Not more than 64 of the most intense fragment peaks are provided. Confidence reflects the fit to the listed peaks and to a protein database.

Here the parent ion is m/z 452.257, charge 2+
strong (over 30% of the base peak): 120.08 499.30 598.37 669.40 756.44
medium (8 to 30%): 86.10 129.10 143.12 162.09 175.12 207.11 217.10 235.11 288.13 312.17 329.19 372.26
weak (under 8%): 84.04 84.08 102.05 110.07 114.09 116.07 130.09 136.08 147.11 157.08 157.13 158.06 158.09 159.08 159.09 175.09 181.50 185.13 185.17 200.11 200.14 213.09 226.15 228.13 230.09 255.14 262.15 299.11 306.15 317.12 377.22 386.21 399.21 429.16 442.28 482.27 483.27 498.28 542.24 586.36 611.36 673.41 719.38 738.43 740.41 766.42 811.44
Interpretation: FSAVGLGPR (confidence 0.99)
Modified residues: none
Elemental formula: C41H66N12O11
Share of listed intensity explained: 74%
Cleavages seen: 7 of 8
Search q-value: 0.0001
Fragment matches:
120.08: imm F
499.30: y5
669.40: y7
756.44: y8
598.37: y6
217.10: b2-H2O
207.11: a2
288.13: b3-H2O
86.10: imm L/I
329.19: y3
175.12: y1
312.17: y3-NH3
235.11: b2
442.28: y4
255.14: y2-NH3
738.43: y8-H2O
482.27: y5-NH3
159.08: int. SA
306.15: b3
228.13: int. AVG
158.09: y1-NH3

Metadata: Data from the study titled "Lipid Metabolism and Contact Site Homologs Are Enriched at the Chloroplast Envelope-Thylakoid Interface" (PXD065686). The sample analysed here came from Lathyrus oleraceus. Pea chloroplasts were lysed, and membranes were separated on discontinuous then continuous sucrose gradients. Fractions were TCA-precipitated, gel-loaded and digested in-gel with trypsin. Peptides were run by nano-LC-MS/MS on a CSH C18 column with an Orbitrap Eclipse and searched with Mascot. Sample details: material: chloroplast membrane fraction; extract: sucrose gradient membrane fraction, in-gel tryptic digest. Enzymatic digestion was performed using trypsin. Recorded on Orbitrap Eclipse.